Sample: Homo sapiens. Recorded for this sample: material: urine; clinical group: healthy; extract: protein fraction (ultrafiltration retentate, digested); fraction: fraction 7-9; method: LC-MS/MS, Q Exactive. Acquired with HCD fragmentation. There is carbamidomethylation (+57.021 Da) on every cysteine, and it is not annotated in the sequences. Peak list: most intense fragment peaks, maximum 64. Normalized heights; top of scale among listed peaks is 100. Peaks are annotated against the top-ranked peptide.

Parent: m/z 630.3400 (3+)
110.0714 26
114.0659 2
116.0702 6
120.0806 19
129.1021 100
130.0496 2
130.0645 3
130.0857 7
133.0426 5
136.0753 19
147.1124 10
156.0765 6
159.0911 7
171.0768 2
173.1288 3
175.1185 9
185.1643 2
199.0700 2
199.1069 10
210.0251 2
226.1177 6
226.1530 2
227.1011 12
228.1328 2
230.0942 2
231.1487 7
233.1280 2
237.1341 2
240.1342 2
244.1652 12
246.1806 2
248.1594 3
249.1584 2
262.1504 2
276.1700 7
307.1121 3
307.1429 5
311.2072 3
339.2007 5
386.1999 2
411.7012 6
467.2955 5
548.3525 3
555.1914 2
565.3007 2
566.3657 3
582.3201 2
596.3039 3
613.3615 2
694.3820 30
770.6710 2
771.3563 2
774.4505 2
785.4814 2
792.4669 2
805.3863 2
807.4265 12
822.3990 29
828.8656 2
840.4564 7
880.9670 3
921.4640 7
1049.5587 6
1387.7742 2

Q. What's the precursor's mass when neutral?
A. Using (m/z − 1.00728) × 3, the mass is 1887.998 Da.

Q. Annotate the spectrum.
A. 116.0702 y2-NH3++ | 120.0806 imm. F | 129.1021 y1-H2O | 130.0857 y1-NH3 | 136.0753 imm. Y | 147.1124 y1 | 226.1177 internal PGA | 248.1594 y2 | 276.1700 b2 | 339.2007 internal PGAI | 411.7012 y7++ | 467.2955 internal PGAIK | 565.3007 internal PEPGAI | 566.3657 internal PGAIKV | 596.3039 y5 | 694.3820 y13++ | 807.4265 y15++ | 822.3990 y7 | 840.4564 b8 | 880.9670 y16++ | 921.4640 y8 | 1049.5587 y9

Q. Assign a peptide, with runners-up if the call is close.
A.
#1 KFPEPGAIKVPEQGYTK [0.90]

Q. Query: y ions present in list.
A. y1, y2, y5, y7, y8, y9, y13, y15 and y16.

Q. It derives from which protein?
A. Small proline-rich protein 3 (SPRR3, Q9UBC9), residues 124 to 140.